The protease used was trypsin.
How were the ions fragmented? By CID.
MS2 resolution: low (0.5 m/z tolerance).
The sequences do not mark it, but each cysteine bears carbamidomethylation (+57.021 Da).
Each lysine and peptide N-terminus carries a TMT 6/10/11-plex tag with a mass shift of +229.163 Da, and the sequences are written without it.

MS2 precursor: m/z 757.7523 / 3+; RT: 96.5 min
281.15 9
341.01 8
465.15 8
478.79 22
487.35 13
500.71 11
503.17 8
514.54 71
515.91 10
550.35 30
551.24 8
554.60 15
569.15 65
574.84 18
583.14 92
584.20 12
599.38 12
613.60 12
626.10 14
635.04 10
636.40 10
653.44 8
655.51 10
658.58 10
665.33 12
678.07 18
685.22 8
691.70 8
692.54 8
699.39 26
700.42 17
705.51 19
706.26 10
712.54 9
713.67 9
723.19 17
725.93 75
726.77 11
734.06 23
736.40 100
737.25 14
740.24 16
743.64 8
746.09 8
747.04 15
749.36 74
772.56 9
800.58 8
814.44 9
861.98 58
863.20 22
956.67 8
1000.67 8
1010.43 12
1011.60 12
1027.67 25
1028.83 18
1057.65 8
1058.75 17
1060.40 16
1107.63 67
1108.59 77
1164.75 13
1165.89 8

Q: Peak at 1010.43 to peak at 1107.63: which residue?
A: They sit 97.20 apart, and that matches proline (P) (residue mass 97.05).

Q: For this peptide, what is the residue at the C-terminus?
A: R (arginine).

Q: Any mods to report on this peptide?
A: The answer is no.

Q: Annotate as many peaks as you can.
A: 550.35 -> y(4), 665.33 -> y(5) +D, 1010.43 -> y(8) +FVV, 1107.63 -> y(9) +P, 554.60 -> y(9)^2+, 658.58 -> y(11)^2+ +AH, 956.67 -> b(5), 478.79 -> b(5)^2+, 1027.67 -> b(6) +A, 514.54 -> b(6)^2+, 1164.75 -> b(7) +H, 583.14 -> b(7)^2+, 861.98 -> b(12)^2+, 800.58 -> a(4), 551.24 -> y(4) isotope, 1028.83 -> b(6) isotope, 1165.89 -> b(7) isotope

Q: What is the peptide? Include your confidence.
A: KLGAQAHPFVVDCSQR (confidence 99%)

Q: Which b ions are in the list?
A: b5, b6, b7 and b12.

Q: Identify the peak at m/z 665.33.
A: Assignment for m/z 665.33: y(5), i.e. the last 5 residues (DCSQR), charge 1+.